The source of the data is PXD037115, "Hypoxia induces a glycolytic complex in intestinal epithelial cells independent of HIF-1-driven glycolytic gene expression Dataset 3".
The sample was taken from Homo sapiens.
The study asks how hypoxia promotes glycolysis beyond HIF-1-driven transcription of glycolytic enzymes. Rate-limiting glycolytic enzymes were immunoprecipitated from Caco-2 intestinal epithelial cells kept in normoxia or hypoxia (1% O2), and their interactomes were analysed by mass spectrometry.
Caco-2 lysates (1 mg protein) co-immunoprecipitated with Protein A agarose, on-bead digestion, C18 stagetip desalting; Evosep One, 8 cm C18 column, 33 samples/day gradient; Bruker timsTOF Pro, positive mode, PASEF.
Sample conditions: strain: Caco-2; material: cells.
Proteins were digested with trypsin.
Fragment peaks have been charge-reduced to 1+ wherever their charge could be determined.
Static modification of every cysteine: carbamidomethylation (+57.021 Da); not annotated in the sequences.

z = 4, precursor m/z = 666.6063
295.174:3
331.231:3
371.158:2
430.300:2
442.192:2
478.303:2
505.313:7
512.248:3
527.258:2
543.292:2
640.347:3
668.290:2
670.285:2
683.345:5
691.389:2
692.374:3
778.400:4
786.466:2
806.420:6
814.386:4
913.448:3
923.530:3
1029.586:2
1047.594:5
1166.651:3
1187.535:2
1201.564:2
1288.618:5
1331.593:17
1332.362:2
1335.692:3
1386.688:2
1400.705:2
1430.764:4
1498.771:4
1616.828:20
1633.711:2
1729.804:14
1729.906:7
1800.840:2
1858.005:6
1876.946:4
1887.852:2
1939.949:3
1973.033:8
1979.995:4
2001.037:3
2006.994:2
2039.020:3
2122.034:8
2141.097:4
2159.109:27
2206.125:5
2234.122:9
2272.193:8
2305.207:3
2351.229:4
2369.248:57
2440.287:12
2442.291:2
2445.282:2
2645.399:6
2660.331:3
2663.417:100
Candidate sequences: none found
Observed mass: 2662.396 Da